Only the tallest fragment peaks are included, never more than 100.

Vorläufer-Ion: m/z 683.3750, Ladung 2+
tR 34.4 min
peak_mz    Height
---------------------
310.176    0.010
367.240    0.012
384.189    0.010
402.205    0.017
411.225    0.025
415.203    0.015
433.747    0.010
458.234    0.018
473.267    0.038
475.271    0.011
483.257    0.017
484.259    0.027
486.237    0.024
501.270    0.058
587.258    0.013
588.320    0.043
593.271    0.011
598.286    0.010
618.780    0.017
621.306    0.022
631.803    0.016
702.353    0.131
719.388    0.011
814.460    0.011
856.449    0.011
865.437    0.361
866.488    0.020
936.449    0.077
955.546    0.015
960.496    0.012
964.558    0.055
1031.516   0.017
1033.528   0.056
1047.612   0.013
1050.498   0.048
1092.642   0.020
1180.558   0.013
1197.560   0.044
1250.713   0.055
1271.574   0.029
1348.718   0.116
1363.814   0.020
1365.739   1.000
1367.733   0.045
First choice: DGTKVPMIITYK
Posterior probability: 0.90
Monoisotopic mass: 1364.7374 Da
Matched intensity: 11%
Source protein: prolyl oligopeptidase (SAMN05444388_101632, A0A1M5GZK3)
Position in protein: 442-453
Measured neutral mass: 1364.735 Da
Fragment annotation: 501.270 b5, 1250.713 y11, 964.558 y8, 411.225 y3, 1092.642 y9, 402.205 b4, 483.257 b5-H2O, 955.546 b9, 384.189 b4-H2O, 310.176 y2

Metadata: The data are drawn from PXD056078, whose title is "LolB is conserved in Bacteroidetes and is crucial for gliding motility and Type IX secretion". Sample origin: Flavobacterium johnsoniae. The proteins were cleaved with trypsin. MS/MS acquired on timsTOF Pro.